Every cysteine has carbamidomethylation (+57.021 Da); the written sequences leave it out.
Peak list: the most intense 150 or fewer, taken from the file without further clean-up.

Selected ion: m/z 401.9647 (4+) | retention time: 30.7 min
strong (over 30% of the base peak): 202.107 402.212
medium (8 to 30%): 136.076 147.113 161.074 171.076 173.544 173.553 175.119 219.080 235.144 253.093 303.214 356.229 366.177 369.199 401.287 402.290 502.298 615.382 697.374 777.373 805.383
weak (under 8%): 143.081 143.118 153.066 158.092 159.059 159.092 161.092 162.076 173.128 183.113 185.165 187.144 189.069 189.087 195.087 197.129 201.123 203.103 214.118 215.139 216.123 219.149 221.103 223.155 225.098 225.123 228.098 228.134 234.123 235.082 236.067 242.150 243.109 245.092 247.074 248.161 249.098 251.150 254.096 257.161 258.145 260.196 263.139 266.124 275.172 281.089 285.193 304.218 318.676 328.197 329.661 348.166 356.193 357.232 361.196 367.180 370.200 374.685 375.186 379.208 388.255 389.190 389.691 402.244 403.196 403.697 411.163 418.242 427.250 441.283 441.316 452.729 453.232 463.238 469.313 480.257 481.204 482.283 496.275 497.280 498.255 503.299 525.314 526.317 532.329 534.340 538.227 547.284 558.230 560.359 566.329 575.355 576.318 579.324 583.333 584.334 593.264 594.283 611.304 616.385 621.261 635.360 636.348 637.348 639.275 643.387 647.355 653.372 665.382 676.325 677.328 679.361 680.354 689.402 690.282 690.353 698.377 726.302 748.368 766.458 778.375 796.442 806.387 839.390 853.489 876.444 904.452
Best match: LDHIDGTSLQHLQK
Est. probability: 90%
Mods: none; Calculated mass: 1603.8318 Da; Mass error: -1.3 ppm; Explained intensity: 12%; Protein: Interferon induced protein with tetratricpeptide repeats 1B like 1 (Ifit1bl1, E9PXF7); Location: 193-206; Organism: Mus musculus; Neutral mass: 1603.830 Da; Stretches of unproven order: L1-H3, I4-D5, G6-T7
Peaks accounted for: y1 147.113, y2 275.172, y3 388.255, y4 525.314, y5 653.372, y6 766.458, y7 853.489, y7^2 427.250, b3 366.177, b5 594.283, b8 839.390, y2-H2O 257.161, y2-NH3 258.145, y5-NH3 636.348, y5-NH3^2 318.676, y7-H2O^2 418.242, y12-NH3^2 680.354, b3-H2O 348.166, a2 201.123, b3 13C 367.180, y4 13C 526.317, y5-NH3 13C 637.348

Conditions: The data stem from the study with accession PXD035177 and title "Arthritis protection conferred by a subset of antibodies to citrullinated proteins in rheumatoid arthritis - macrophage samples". Source species: Mus musculus. Proteolysis: trypsin. How were the spectra acquired? On Orbitrap Fusion Lumos, using HCD.